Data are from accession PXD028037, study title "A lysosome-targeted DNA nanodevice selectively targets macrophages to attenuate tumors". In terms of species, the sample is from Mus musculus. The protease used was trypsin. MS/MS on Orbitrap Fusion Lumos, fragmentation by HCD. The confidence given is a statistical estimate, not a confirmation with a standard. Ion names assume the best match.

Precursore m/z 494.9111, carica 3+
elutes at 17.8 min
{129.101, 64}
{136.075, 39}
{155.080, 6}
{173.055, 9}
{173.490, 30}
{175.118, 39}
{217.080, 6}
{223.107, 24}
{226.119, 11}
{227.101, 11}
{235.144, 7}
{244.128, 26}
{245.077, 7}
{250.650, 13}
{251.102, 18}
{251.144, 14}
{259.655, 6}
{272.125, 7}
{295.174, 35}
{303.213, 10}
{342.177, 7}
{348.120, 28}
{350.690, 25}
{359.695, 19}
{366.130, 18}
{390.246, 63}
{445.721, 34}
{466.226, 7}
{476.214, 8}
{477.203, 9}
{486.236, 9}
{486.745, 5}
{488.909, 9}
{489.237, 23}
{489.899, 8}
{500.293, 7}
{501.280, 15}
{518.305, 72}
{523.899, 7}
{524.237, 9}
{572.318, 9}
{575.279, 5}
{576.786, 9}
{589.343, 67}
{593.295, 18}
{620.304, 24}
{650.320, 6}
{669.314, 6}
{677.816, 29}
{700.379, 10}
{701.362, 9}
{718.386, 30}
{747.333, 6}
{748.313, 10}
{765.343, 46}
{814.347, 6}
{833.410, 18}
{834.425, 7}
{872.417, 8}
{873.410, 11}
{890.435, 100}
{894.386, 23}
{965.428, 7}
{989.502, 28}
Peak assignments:
175.118,y1 +R
303.213,y2 +K
390.246,y3 +S
576.786,y11^2+
620.304,y12^2+ +S
677.816,y13^2+ +D
244.128,b2 +KD
669.314,y13-NH3^2+
226.119,b2-H2O
227.101,b2-NH3
488.909,precursor-H2O^3+
489.237,precursor-NH3^3+
Peptide: KDSEPGSSASFSKR (confidence 0.90)
PTMs: none; Molecular formula: C61H99N19O24; Theoretical neutral mass: 1481.7110 Da; Precursor error: +0.3 ppm; Matched intensity: 21%; Backbone bonds with an ion: 6 of 13; Protein: mRNA-capping enzyme (Rngtt, O55236); Species: Mus musculus; Observed mass: 1481.711 Da